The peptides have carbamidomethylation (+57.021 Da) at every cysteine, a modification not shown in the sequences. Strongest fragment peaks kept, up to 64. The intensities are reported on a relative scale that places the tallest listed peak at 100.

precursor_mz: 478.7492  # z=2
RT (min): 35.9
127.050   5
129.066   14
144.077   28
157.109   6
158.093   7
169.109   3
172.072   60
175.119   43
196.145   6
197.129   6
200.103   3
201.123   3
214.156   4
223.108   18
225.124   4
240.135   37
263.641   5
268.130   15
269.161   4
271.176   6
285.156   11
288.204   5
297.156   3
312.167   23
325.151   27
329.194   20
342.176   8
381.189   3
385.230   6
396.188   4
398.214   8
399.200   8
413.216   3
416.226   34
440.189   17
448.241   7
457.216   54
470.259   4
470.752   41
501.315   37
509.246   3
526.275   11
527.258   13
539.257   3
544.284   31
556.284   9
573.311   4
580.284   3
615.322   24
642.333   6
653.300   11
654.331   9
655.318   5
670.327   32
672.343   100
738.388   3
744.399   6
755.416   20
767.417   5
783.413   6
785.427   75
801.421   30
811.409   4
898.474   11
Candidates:
1. (carb)-QLGAQSPGR | 0.99
Formula: C38H65N15O14
Calculated mass: 955.4835 Da
Backbone bonds with an ion: 7 of 8
Precursor neutral mass: 955.484 Da
Ions assigned:
* 129.066 = internal GA
* 144.077 = a1
* 157.109 = y1-18
* 158.093 = y1-17
* 172.072 = b1
* 175.119 = y1
* 200.103 = y4-17(2+)
* 263.641 = y5-18(2+)
* 268.130 = b2-17
* 285.156 = b2
* 312.167 = y3-17
* 325.151 = b3-17
* 329.194 = y3
* 342.176 = b3
* 396.188 = b4-17
* 398.214 = y4-18
* 399.200 = y4-17
* 413.216 = b4
* 416.226 = y4
* 526.275 = y5-18
* 527.258 = y5-17
* 544.284 = y5
* 615.322 = y6
* 654.331 = y7-18
* 655.318 = y7-17
* 672.343 = y7
* 767.417 = y8-18
* 785.427 = y8
Further peaks fit a co-eluting peptide: RGGADVNIR, 2+, precursor 479.26. Ions: y2 288.204, b5 457.216, y4 501.315, b6 556.284, b7 670.327, y7 744.399, b8 783.413, y8 801.421

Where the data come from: Sample origin: Homo sapiens. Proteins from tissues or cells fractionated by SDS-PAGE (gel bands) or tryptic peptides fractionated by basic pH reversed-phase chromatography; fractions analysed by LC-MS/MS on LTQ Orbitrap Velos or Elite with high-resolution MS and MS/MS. The sample: clinical group: histologically normal; time: fetal; material: brain; extract: basic reversed-phase peptide fractionation; method: basic reversed-phase fractionation, LTQ Orbitrap Elite; fraction: 06. The proteins had been digested by trypsin. Precursors were fragmented using HCD.